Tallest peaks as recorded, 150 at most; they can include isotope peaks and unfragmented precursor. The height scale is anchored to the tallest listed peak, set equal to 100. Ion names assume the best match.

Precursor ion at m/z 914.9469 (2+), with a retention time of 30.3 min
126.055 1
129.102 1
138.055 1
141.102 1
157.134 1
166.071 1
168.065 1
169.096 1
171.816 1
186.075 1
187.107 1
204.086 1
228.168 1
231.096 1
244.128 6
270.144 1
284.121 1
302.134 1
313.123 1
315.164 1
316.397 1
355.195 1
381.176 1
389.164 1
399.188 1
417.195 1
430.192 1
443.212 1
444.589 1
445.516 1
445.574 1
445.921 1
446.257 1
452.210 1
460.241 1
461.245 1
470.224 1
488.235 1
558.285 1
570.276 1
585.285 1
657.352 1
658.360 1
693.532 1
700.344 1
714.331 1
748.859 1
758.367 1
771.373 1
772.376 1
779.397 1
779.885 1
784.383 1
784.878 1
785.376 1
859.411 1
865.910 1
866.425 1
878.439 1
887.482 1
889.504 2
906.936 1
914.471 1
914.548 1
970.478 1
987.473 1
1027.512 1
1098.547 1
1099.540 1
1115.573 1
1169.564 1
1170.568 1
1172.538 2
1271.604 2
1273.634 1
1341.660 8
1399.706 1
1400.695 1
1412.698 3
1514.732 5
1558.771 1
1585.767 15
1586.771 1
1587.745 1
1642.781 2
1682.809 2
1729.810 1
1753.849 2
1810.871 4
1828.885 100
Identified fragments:
- b2-18, 169.10
- b2, 187.11
- y3, 244.13
- b3-18, 270.14
- int DAP, 284.12
- int TEA, 302.13
- y4, 315.16
- int PEK, 355.20
- int STEA, 389.16
- b4-18, 399.19
- b4, 417.20
- y5, 430.19
- a5, 460.24
- a5 iso1, 461.25
- b5-18, 470.22
- b5, 488.24
- y6, 558.29
- b6, 585.29
- y7, 657.35
- y7 iso1, 658.36
- b13^2+, 700.34
- b7, 714.33
- b14-18^2+, 748.86
- y15^2+, 771.37
- b15-18^2+, 784.38
- b15-18^2+ iso1, 784.88
- y9, 859.41
- b9, 970.48
- y10, 987.47
- y11-17, 1098.55
- y11, 1115.57
- b11, 1172.54
- b12, 1271.60
- y13, 1341.66
- b13, 1399.71
- y14, 1412.70
- b14, 1514.73
- b15, 1585.77
- b15 iso1, 1586.77
- y16, 1642.78
- b16, 1682.81
- y17, 1729.81
- b17, 1753.85
- prec, 1828.89
Matches: {"VSTEAPEKQSDVKDAPAG": "very high, 99%"}
Mods: none
Formula: C76H125N21O31
Calculated monoisotopic mass: 1827.8850 Da
Mass error: -3.2 ppm
Explained intensity: 91%
Bonds covered: 16 of 17
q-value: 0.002
Species: Caenorhabditis elegans
Measured neutral mass: 1827.879 Da
Stretches of unproven order: S10-D11

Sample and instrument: The sample was taken from Caenorhabditis elegans. Recorded for this sample: material: whole worms (adult hermaphrodites); time: day 2 of adulthood; medium: liquid culture with E. coli OP50; extract: methanol/water/acetic acid peptide extract, delipidated, size-excluded, C18 desalted. Protease digestion: not performed. The measurements were made on Q Exactive.